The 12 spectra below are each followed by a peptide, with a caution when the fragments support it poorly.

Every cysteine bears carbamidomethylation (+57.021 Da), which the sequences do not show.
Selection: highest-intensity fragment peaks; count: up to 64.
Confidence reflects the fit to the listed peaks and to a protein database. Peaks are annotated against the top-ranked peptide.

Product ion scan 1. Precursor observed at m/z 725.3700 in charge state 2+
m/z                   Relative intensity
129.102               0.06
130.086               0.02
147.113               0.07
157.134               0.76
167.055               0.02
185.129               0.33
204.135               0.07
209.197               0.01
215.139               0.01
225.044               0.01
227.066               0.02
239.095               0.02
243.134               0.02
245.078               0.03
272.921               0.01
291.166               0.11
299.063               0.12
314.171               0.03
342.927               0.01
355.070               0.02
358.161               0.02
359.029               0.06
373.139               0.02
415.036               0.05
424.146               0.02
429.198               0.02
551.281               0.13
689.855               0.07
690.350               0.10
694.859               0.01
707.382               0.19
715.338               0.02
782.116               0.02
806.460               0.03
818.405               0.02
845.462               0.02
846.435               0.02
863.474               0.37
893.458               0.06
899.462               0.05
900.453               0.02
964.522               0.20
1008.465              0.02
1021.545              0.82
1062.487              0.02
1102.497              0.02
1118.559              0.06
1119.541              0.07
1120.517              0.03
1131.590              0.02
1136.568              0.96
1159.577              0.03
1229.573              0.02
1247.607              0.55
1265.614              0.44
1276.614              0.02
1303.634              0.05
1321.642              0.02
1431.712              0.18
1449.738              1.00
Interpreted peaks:
y1-H2O 129.10
y1-NH3 130.09
y1 147.11
a2 157.13
b2 185.13
y2 204.14
internal IE-CO 215.14
internal EN[Deamidated]-H2O 227.07
internal IE 243.13
internal EN[Deamidated] 245.08
y3 291.17
b3 314.17
internal IEN[Deamidated] 358.16
b4 429.20
y5 551.28
y13^2+ 689.86
y6-NH3 690.35
y6 707.38
y7 806.46
y8-H2O 845.46
y8 863.47
b9 899.46
y9 964.52
y10 1021.55
y11-H2O 1118.56
y11-NH3 1119.54
y11 1136.57
b11 1159.58
b12-NH3 1229.57
y12-H2O 1247.61
y12 1265.61
b13 1303.63
prec 1449.74
Best hit: AIEN[Deamidated]GTGVRPYSGK
Probability correct: 0.99
Mass error: -0.4 ppm
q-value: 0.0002

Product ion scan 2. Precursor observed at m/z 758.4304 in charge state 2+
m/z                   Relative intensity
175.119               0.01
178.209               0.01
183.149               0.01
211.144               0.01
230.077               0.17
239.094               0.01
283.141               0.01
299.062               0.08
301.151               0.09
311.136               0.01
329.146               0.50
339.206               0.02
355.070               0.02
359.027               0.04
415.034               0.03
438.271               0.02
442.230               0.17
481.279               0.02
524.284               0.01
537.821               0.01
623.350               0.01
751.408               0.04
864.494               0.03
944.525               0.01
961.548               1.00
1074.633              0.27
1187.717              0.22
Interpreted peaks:
y1 175.12
internal LP-CO 183.15
internal LP 211.14
b2 230.08
a3 301.15
b3-H2O 311.14
b3 329.15
internal PIQV 438.27
b4 442.23
y8^2+ 481.28
y4 524.28
y9^2+ 537.82
y5 623.35
y6 751.41
y7 864.49
y8-NH3 944.53
y8 961.55
y9 1074.63
y10 1187.72
Best hit: [Carbamyl]-DAVLLPIQVTFTR
Probability correct: 0.85
Mass error: +0.4 ppm
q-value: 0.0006

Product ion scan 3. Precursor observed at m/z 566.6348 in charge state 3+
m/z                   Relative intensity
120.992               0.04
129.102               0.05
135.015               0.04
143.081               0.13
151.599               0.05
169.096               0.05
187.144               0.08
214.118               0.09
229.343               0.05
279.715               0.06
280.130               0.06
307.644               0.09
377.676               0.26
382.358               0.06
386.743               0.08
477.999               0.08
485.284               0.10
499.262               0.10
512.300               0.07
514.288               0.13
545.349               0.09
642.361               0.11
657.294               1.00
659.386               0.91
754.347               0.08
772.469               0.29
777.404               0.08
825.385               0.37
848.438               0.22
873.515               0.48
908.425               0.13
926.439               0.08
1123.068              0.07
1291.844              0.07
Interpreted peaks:
y1-H2O 129.10
internal PA 169.10
b6^2+ 377.68
y6^2+ 386.74
internal LRND 499.26
y9-H2O^2+ 512.30
y4 545.35
y5-NH3 642.36
b5 657.29
y5 659.39
b6 754.35
y6 772.47
b7 825.39
y7 873.52
b8-H2O 908.43
b8 926.44
Best hit: [Carbamyl]-DLRNDPATINELRK
Probability correct: 0.35

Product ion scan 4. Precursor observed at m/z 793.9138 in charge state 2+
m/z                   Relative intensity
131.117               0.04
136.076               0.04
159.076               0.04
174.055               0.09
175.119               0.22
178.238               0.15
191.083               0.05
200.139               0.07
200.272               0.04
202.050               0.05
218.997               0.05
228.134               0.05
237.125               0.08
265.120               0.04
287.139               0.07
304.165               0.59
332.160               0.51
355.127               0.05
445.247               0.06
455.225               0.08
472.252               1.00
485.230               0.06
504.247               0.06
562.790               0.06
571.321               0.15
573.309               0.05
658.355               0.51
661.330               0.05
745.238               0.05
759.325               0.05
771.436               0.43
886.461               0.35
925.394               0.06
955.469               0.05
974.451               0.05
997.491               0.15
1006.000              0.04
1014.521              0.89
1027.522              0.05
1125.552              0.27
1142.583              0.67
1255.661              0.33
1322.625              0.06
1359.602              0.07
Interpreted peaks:
y1 175.12
a1 191.08
y2-NH3 287.14
y2 304.17
b2 332.16
b3 445.25
y4-NH3 455.23
y4 472.25
y10-H2O^2+ 562.79
y5 571.32
b4 573.31
y6 658.36
y7 771.44
y8 886.46
y9-NH3 997.49
y9 1014.52
y10-NH3 1125.55
y10 1142.58
y11 1255.66
Best hit: W[Dioxidation]LLQQDISVPAER
Probability correct: 0.90
Mass error: +1.9 ppm
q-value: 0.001

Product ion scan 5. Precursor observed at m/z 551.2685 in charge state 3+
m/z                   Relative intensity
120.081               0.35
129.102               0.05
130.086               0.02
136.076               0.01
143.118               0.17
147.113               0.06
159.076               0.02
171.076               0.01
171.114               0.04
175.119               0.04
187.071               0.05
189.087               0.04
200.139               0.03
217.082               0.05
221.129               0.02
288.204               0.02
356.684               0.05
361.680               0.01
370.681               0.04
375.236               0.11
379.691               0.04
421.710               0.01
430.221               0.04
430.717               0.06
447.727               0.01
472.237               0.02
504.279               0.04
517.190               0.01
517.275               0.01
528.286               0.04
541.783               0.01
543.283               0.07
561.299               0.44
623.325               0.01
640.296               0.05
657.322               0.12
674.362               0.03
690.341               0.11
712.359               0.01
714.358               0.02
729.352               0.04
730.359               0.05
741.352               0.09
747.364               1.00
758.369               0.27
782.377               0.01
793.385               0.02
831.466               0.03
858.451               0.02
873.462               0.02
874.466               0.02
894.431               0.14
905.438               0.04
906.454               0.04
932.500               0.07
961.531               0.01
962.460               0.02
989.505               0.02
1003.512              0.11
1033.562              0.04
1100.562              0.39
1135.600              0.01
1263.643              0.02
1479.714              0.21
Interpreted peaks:
Imm-F 120.08
internal N[Deamidated]A-CO 159.08
y1 175.12
internal N[Deamidated]A 187.07
internal ES-CO 189.09
internal ES 217.08
y2 288.20
b7-H2O^2+ 370.68
y3 375.24
b7^2+ 379.69
b4 472.24
y4 504.28
b5 543.28
y5 561.30
b6-NH3 640.30
b6 657.32
y6 690.34
y7-H2O 729.35
b7-NH3 741.35
y7 747.36
b7 758.37
y8 894.43
b8 905.44
b9 962.46
Best hit: KLDN[Deamidated]ANTFGEGESLR
Probability correct: 0.95
Mass error: -0.8 ppm
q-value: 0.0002

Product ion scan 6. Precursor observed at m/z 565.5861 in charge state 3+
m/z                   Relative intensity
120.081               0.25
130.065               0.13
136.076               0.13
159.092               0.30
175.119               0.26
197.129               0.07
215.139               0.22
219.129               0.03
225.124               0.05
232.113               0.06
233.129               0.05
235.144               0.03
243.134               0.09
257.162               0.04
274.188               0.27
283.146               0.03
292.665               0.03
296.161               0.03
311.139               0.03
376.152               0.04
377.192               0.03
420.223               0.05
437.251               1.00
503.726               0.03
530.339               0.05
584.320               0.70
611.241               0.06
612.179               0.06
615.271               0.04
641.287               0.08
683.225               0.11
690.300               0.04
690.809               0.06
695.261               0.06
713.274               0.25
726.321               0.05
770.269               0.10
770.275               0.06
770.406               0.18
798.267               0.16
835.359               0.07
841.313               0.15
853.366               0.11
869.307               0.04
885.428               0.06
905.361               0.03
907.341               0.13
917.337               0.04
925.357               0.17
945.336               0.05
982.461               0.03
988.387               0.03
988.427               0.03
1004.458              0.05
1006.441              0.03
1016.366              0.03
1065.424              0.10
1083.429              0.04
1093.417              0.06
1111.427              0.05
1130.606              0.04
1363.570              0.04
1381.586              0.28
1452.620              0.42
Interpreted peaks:
Imm-F 120.08
Imm-Y 136.08
Imm-W 159.09
y1 175.12
a2 215.14
y3^2+ 219.13
b2-H2O 225.12
b2 243.13
y2-NH3 257.16
y2 274.19
internal FY-CO 283.15
y4^2+ 292.67
b3-H2O 296.16
internal FY 311.14
y5-NH3^2+ 377.19
y3-NH3 420.22
y3 437.25
y4 584.32
b6-H2O 695.26
b6 713.27
y5 770.41
internal PYD[Cation:Al]PDW 798.27
y6 885.43
b8-H2O 907.34
b8 925.36
b9-H2O 1093.42
b9 1111.43
y10-H2O 1363.57
y10 1381.59
y11 1452.62
Best hit: ELAPYDPDWFYVR with an aluminium ion in place of three protons (+23.958 Da); the site is not settled
Probability correct: 0.90

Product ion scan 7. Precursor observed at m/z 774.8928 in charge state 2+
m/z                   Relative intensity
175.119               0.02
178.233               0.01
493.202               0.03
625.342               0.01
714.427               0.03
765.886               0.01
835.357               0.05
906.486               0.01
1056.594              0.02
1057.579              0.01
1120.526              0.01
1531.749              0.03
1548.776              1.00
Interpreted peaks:
y1 175.12
b6 493.20
y7 714.43
prec-H2O^2+ 765.89
b9 835.36
prec 1548.78
Best hit: AGAGVDNIDVIAAGQR with a sodium ion in place of a proton (+21.982 Da) (unlocalised)
Probability correct: 0.40

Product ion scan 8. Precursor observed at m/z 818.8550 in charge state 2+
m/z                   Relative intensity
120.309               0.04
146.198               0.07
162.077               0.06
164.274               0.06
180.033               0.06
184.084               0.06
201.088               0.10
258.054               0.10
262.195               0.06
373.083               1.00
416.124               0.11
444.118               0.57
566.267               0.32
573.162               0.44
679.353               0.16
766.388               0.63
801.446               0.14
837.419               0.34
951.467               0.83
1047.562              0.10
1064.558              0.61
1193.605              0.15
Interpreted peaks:
internal AE 201.09
b2 258.05
b3 373.08
a4 416.12
b4 444.12
y4 566.27
b5 573.16
y5 679.35
y6 766.39
y7 837.42
y8 951.47
y9 1064.56
y10 1193.61
Best hit: CN[Ammonia-loss]DAELNASLYNNR
Probability correct: 0.70

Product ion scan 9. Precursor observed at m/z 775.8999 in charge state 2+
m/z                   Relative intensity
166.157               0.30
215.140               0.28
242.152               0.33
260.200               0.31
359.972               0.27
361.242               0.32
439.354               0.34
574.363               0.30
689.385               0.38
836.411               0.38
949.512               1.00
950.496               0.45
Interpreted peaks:
b2 215.14
y2 260.20
y3 361.24
y5 574.36
y6 689.39
y7 836.41
y8 949.51
Best hit: LTNCILM[Oxidation]N[Deamidated]NVTIK
Probability correct: 0.80
Close rivals: LTNCILM[Oxidation]NN[Deamidated]VTIK (confidence 0.15)

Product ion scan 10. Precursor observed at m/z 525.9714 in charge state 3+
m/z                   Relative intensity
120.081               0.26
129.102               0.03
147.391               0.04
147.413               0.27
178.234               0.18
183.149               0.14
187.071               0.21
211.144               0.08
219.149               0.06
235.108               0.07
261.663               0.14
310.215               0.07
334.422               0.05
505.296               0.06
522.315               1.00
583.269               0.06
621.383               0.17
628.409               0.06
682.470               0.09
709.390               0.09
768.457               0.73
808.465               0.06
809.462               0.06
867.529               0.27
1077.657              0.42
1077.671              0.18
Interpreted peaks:
Imm-F 120.08
internal LP-CO 183.15
b2 187.07
internal LP 211.14
y4^2+ 261.66
internal PLV 310.22
y4-NH3 505.30
y4 522.32
y5 621.38
b8 709.39
y6 768.46
b9 808.47
y7 867.53
y9 1077.66
Best hit: AN[Deamidated]AAGLPLVFVPLHR
Probability correct: 0.90
Mass error: -0.6 ppm
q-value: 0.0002

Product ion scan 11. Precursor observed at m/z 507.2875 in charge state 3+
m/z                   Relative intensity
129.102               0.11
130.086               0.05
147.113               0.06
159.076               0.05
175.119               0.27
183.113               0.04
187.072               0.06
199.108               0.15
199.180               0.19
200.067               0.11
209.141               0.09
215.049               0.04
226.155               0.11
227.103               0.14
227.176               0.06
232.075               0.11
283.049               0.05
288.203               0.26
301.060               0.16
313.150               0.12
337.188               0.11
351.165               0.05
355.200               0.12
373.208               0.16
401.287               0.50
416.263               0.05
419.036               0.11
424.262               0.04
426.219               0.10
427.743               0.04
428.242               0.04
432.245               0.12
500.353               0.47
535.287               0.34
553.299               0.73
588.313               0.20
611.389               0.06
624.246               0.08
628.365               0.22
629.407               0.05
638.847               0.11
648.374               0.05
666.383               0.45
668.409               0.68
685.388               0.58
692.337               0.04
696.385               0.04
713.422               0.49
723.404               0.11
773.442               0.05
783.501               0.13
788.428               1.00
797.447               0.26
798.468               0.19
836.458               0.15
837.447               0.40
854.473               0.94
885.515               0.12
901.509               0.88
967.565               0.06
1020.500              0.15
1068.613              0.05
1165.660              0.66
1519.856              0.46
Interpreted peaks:
internal GE-CO 159.08
y1 175.12
internal GE 187.07
internal PT 199.11
internal LI-CO 199.18
b2 226.16
internal PE 227.10
internal LI 227.18
y2 288.20
b3-H2O 337.19
b3 355.20
y3 401.29
y8^2+ 427.74
y8^2+ isotope 428.24
y4 500.35
b5-H2O 535.29
b5 553.30
y5 611.39
y12-H2O^2+ 638.85
b6-H2O 648.37
b6 666.38
y6 668.41
y13^2+ 696.39
b7 723.40
y7 797.45
y8-H2O 836.46
y8-NH3 837.45
y8 854.47
y9 967.57
b10 1020.50
y10 1068.61
y11 1165.66
prec 1519.86
Best hit: KPEPTIGEGE[Dehydrated]VLIR
Probability correct: 0.85
Mass error: +0.1 ppm
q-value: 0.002

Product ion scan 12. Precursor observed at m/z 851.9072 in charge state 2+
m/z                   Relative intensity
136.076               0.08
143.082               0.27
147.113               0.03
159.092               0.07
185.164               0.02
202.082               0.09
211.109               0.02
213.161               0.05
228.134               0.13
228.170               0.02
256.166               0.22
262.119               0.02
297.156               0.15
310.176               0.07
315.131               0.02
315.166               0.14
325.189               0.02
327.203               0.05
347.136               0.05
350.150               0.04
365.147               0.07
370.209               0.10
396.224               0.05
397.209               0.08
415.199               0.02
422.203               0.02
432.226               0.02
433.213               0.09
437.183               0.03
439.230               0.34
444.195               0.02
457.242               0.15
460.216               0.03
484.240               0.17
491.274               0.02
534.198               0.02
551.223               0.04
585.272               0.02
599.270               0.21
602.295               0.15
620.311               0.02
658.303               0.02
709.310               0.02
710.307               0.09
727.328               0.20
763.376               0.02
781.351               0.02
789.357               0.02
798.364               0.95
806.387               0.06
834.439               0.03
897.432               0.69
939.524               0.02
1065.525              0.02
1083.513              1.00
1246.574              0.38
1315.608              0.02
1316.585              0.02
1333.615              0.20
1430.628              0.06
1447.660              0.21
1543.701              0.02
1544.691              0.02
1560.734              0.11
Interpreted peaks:
Imm-Y 136.08
b1 143.08
y1 147.11
Imm-W 159.09
internal NS 202.08
internal LN 228.13
a2 228.17
b2 256.17
internal LNS-H2O 297.16
y2 310.18
internal AQD 315.13
internal LNS 315.17
internal NSY-H2O 347.14
internal YW 350.15
internal NSY 365.15
b3 370.21
y3 397.21
internal SYW 437.18
b4-H2O 439.23
b4 457.24
y4 484.24
internal NSYW 551.22
y5 599.27
b5-H2O 602.30
b5 620.31
y11-H2O^2+ 658.30
y6-H2O 709.31
y6-NH3 710.31
y6 727.33
b6-NH3 789.36
y7 798.36
b6 806.39
y8 897.43
y9 1083.51
y10 1246.57
y11-H2O 1315.61
y11-NH3 1316.59
y11 1333.62
y12-NH3 1430.63
y12 1447.66
y13-NH3 1543.70
y13-NH3 isotope 1544.69
y13 1560.73
Best hit: [Carbamyl]-VLNSYWVAQDSSYK
Probability correct: 0.85
Mass error: -0.0 ppm
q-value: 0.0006

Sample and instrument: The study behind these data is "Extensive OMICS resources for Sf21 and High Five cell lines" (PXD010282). Organisms in this study: Spodoptera frugiperda and Trichoplusia ni. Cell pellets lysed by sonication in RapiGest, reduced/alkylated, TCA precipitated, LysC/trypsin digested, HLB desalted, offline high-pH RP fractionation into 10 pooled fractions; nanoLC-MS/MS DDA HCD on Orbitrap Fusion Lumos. Protease for the digest: trypsin. Multiply charged fragments may be listed at their singly charged m/z, since the data were charge-deconvoluted.